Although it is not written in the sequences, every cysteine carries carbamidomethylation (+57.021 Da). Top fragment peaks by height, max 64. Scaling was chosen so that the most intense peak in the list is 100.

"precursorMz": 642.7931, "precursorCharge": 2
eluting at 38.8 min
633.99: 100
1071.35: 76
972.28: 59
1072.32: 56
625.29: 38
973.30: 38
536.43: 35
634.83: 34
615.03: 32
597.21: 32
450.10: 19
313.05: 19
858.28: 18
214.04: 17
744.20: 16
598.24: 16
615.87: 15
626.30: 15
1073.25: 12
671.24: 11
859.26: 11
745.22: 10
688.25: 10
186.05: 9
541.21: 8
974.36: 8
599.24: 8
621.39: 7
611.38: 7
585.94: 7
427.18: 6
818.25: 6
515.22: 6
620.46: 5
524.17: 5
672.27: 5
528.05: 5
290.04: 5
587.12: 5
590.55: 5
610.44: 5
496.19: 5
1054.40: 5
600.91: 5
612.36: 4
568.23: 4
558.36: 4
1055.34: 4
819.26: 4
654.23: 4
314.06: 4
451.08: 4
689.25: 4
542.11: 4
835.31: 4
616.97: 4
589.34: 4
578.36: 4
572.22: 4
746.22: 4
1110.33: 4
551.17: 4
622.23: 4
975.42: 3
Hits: {"NVVNNFFCDR": "99%"}
Calculated monoisotopic mass: 1283.5717 Da
Intensity explained: 69%
Backbone bonds with an ion: 8 of 9
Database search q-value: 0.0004
Precursor neutral mass: 1283.572 Da
Cleavage: one end was not made by the enzyme
Fragment ions: p-H2O^2+ 633.99; y8 1071.35; y7 972.28; y8 iso1 1072.32; y7 iso1 973.30; y8^2+ 536.43; y4 597.21; y3 450.10; b3 313.05; y6 858.28; b2 214.04; y5 744.20; y4 iso1 598.24; b6-NH3 671.24; y6 iso1 859.26; y5 iso1 745.22; b6 688.25; a2 186.05; b5 541.21; b4 427.18; b7-NH3 818.25; b5-NH3 524.17; b6-NH3 iso1 672.27; y2 290.04; y8-NH3 1054.40; b7-NH3 iso1 819.26; y3 iso1 451.08; b6 iso1 689.25; b5 iso1 542.11; b7 835.31; b9 1110.33

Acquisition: Instrument = Orbitrap Fusion ETD; fragmentation = CID. Expect fragment mass errors of up to 0.5 m/z. The peptides are synthetic standards.